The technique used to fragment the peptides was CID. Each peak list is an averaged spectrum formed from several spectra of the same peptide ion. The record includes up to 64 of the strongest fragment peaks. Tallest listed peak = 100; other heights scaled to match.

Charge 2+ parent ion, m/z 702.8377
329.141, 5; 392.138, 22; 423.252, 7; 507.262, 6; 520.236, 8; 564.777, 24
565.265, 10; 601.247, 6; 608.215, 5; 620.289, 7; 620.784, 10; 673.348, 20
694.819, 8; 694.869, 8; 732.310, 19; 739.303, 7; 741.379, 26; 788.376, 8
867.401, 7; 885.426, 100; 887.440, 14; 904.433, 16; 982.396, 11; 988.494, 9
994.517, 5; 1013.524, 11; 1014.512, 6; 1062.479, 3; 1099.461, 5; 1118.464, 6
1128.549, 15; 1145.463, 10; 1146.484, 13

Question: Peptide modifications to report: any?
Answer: No, nothing to report.

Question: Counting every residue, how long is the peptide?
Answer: Length: 11 residues.

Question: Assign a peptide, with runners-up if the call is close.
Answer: FEDKPDYSYLK (prob. 0.99)

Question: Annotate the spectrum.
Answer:
y3	423.252
y5	673.348
y6	788.376
y7	885.426
y8	1013.524
y8++	507.262
y9	1128.549
y9++	564.777
b3	392.138
b4	520.236
b6	732.310
b8	982.396
b9	1145.463
y7-H2O	867.401
y10-H2O++	620.289
b10-H2O++	620.784
y8 isotope	1014.512
b9 isotope	1146.484